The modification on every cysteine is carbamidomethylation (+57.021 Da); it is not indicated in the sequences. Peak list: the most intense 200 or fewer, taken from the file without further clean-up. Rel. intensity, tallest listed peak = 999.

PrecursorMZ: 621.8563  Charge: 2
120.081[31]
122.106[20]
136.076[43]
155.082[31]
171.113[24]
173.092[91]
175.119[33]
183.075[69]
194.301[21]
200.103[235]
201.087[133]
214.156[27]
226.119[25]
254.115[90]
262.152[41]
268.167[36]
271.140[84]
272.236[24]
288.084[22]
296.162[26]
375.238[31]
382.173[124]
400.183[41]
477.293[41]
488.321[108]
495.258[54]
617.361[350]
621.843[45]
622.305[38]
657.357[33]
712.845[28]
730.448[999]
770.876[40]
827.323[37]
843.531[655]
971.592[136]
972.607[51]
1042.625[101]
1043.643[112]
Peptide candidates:
#1 EAAQIIELISR - near certain
Formula: C54H95N15O18 | Theoretical neutral mass: 1241.6980 Da | Precursor error: +0.1 ppm | Share of listed intensity explained: 83% | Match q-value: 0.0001 | Source protein: Fanconi anemia group D2 protein (LOC113492902, A0A7E5VDV2) | Precursor neutral mass: 1241.698 Da | Order not shown by the fragments: E1-A2
Fragment ions: y6 730.448 | y7 843.531 | y5 617.361 | int. AQ 200.103 | y8 971.592 | b2 201.087 | b4-H2O 382.173 | y4 488.321 | y9 1042.625 | a2 173.092 | b3-H2O 254.115 | int. AAQ 271.140 | b2-H2O 183.075 | b5-H2O 495.258 | y2 262.152 | y8-H2O^2 477.293 | b4 400.183 | y1 175.119 | y3 375.238

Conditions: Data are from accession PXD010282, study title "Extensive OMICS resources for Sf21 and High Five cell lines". The study's record names Spodoptera frugiperda and Trichoplusia ni. Sample conditions: strain: High Five; material: cells; extract: tryptic peptides, high pH reversed-phase prefractionated; method: MaxQuant Andromeda peak list, HCD FTMS. The protease here was trypsin. Peaks come from MaxQuant's processed lists, in which most multiply charged fragments are given as 1+.